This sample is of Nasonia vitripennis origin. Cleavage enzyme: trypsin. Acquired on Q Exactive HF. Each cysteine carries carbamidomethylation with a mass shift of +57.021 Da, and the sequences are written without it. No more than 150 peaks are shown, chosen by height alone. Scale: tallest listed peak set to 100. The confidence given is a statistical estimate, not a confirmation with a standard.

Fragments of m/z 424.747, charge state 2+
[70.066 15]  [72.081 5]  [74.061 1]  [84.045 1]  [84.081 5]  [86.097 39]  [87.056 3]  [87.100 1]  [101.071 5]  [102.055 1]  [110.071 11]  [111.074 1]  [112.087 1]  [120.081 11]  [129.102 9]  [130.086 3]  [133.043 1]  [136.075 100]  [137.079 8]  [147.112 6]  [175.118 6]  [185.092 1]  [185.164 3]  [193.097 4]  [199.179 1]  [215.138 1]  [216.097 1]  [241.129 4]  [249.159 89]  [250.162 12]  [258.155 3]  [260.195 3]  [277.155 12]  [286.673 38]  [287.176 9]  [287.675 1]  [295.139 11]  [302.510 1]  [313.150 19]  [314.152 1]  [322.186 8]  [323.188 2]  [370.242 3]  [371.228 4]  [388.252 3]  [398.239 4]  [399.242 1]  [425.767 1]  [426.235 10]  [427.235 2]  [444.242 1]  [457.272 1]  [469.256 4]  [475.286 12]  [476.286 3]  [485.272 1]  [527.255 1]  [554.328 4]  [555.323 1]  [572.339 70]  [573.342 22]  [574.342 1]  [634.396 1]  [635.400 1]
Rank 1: YLPSQLK
Confidence: near certain
Lower-ranked matches: -
Formula: C40H65N9O11
Theoretical neutral mass: 847.4804 Da
Share of listed intensity explained: 86%
Bond coverage: 5 of 6
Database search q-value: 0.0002
Observed mass: 847.479 Da
Order taken from the database: Y1-L2
Fragment ions:
| m/z | ion |
|---|---|
| 147.112 | y1 +K |
| 260.195 | y2 +L |
| 388.252 | y3 +Q |
| 475.286 | y4 +S |
| 572.339 | y5 +P |
| 286.673 | y5^2 |
| 277.155 | b2 +YL |
| 129.102 | y1-H2O |
| 130.086 | y1-NH3 |
| 370.242 | y3-H2O |
| 371.228 | y3-NH3 |
| 457.272 | y4-H2O |
| 554.328 | y5-H2O |
| 249.159 | a2 |
| 185.092 | int(PS) |
| 216.097 | int(SQ) |
| 295.139 | int(PSQ-H2O) |
| 313.150 | int(PSQ) |
| 426.235 | int(LPSQ) |
| 70.066 | imm(P) |
| 84.045 | imm(Q-NH3) |
| 84.081 | imm(K-NH3) |
| 86.097 | imm(L/I) |
| 101.071 | imm(Q) |
| 136.075 | imm(Y) |
| 87.100 | imm(L/I) M+1 |
| 137.079 | imm(Y) M+1 |
| 250.162 | a2 M+1 |
| 287.176 | y5^2 M+1 |
| 287.675 | y5^2 M+2 |
| 314.152 | int(PSQ) M+1 |
| 427.235 | int(LPSQ) M+1 |
| 476.286 | y4 M+1 |
| 573.342 | y5 M+1 |
| 574.342 | y5 M+2 |